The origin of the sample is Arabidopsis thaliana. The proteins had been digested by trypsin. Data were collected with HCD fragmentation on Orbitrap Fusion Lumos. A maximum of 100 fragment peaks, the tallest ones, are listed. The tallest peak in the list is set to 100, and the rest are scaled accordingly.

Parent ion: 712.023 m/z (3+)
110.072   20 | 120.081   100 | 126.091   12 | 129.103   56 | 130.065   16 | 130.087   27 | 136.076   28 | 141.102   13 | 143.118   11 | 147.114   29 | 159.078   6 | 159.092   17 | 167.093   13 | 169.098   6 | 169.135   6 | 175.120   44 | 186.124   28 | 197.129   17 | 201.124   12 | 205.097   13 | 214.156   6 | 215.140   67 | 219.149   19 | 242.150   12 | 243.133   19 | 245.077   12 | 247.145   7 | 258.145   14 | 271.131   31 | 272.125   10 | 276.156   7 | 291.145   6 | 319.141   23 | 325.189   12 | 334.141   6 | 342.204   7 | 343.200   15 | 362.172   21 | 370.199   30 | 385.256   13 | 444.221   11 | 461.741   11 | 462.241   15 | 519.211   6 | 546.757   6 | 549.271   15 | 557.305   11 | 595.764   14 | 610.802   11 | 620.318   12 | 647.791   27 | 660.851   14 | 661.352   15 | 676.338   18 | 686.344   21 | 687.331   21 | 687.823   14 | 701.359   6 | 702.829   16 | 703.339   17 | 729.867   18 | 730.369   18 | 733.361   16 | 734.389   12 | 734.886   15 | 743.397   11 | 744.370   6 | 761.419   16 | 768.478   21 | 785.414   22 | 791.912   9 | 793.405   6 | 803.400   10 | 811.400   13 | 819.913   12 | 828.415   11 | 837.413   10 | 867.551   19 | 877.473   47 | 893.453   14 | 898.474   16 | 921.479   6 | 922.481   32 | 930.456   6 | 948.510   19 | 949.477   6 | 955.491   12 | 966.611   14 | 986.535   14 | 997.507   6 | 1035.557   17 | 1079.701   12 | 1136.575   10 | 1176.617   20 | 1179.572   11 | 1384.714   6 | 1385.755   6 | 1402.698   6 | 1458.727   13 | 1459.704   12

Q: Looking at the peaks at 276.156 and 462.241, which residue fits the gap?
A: Spacing 186.085 -> tryptophan (W), residue mass 186.079.

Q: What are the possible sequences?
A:
- KGVDEFPFC[Carbamidomethyl]VH[Carbamidomethyl]LVSWEK - probable

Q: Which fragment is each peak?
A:
Imm-H 110.07
Imm-F 120.08
y1-H2O 129.10
y1-NH3 130.09
y1 147.11
Imm-W 159.09
b2-NH3 169.10
b2 186.12
y2-H2O 258.15
GVD internal 272.13
y2 276.16
y3-H2O 444.22
y3 462.24
y4 549.27
b6 676.34
b11(2+) 687.33
y11(2+) 729.87
y11(2+)+i 730.37
y6-H2O 743.40
y6 761.42
b13(2+) 793.41
y12(2+) 803.40
PFC[Carbamidomethyl]VH[Carbamidomethyl]L internal 811.40
b14-NH3(2+) 828.42
y7 955.49
b10 1179.57
y11 1458.73

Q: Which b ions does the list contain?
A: b2, b6, b10, b11 and b13.

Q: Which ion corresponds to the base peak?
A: The signal at m/z 120.081 corresponds to Imm-F, namely the immonium ion of phenylalanine.